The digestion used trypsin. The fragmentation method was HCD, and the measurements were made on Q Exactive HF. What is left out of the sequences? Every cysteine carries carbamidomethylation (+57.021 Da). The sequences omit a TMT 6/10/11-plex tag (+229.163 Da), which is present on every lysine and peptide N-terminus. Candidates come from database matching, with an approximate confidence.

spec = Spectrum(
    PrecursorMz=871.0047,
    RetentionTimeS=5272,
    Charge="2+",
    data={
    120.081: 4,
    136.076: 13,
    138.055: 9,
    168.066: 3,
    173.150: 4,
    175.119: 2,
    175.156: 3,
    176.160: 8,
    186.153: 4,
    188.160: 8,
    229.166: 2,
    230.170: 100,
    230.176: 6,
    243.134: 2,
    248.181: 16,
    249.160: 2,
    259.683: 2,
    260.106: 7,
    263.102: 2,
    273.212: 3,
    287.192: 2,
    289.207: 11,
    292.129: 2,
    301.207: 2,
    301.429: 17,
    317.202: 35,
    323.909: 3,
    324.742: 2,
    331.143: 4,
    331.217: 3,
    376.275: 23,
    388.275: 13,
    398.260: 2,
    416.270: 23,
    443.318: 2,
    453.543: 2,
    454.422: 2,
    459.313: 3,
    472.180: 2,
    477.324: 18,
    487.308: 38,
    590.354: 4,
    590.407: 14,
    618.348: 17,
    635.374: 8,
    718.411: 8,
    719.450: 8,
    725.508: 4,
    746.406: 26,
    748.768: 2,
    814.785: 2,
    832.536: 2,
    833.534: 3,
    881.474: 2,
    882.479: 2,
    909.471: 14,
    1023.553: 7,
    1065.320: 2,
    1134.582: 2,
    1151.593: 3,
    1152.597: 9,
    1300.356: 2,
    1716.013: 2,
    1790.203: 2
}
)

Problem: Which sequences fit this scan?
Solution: SVAMQYLELTK (0.99)

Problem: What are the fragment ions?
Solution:
  376.275 y1
  477.324 y2
  590.407 y3
  719.450 y4
  832.536 y5
  317.202 b1
  416.270 b2
  487.308 b3
  618.348 b4
  746.406 b5
  909.471 b6
  1151.593 b8
  398.260 b2-H2O
  289.207 a1
  388.275 a2
  459.313 a3
  590.354 a4
  718.411 a5
  881.474 a6
  243.134 int. LE
  260.106 int. MQ
  292.129 int. QY
  331.143 int. AMQ
  136.076 Y immonium
  230.170 whole tag

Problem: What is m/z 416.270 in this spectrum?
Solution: The m/z 416.270 peak is b2, meaning the first 2 residues (SV), charge 1+.

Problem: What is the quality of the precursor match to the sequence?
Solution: The theoretical value, m/z 871.0021, yields a relative error of +2.9 ppm.

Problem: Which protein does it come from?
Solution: von Willebrand factor A domain-containing protein 8 (Vwa8, Q8CC88), residues 117 to 127.